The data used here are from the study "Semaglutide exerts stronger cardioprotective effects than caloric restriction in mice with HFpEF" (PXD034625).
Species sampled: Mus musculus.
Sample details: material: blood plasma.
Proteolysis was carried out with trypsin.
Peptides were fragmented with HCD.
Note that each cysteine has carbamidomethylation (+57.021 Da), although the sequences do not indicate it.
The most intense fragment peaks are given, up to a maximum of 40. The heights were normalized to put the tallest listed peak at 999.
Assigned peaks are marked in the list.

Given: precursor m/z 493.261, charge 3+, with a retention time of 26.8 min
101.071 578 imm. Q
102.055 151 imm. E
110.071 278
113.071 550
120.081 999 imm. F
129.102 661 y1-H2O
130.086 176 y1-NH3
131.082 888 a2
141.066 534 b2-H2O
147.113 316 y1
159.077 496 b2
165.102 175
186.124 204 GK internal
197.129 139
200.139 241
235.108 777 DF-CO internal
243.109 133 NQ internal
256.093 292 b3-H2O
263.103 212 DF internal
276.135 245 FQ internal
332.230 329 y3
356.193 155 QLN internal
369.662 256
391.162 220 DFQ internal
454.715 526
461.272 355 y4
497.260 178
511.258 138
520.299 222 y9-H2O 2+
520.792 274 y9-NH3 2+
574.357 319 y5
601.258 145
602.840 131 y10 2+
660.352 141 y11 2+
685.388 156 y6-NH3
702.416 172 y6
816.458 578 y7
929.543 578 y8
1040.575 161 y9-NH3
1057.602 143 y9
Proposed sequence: GTDFQLNQLEGKK, probability 99%
Formula: C64H104N18O22
Monoisotopic mass: 1476.7573 Da
Explained intensity: 80%
Backbone bonds with an ion: 10 of 12
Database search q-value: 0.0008
Precursor neutral mass: 1476.761 Da
Order not fixed by the main ion series: G1-T2, G11-K12